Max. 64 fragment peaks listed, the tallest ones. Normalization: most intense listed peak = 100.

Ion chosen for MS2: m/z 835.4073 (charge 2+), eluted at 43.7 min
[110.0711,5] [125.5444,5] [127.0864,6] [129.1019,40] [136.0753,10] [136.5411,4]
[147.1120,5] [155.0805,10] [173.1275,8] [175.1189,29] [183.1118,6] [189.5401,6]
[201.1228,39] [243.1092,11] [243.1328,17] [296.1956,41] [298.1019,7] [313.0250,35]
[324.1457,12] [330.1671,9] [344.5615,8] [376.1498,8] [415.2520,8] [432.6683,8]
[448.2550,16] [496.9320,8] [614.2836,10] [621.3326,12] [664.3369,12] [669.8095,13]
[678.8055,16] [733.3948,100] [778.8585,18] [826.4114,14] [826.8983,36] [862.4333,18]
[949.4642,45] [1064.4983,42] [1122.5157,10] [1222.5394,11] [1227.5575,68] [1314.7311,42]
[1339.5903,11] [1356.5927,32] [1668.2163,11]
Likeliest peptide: LSIEYDSEPFGKER
How sure: firm, 99%
Also possible: none found
Formula: C74H112N18O26
Monoisotopic mass: 1668.7995 Da
Intensity explained: 66%
Source protein: Cryptochrome-1 (CRY1, Q16526)
Location: 96-109
Protein's organism: Homo sapiens
Fragment matches:
136.0753 → imm. Y
173.1275 → a2
175.1189 → y1
183.1118 → b2-H2O
201.1228 → b2
243.1328 → IE internal
296.1956 → b3-H2O
330.1671 → SIE internal
614.2836 → y10++
669.8095 → y11-H2O++
678.8055 → y11++
733.3948 → y6
778.8585 → y13++
826.4114 → prec-H2O++
826.8983 → prec-NH3++
862.4333 → y7
949.4642 → y8
1064.4983 → y9
1227.5575 → y10
1339.5903 → y11-NH3
1356.5927 → y11

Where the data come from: Sample origin: Homo sapiens. The digesting enzyme was trypsin. Method used for fragmentation: HCD.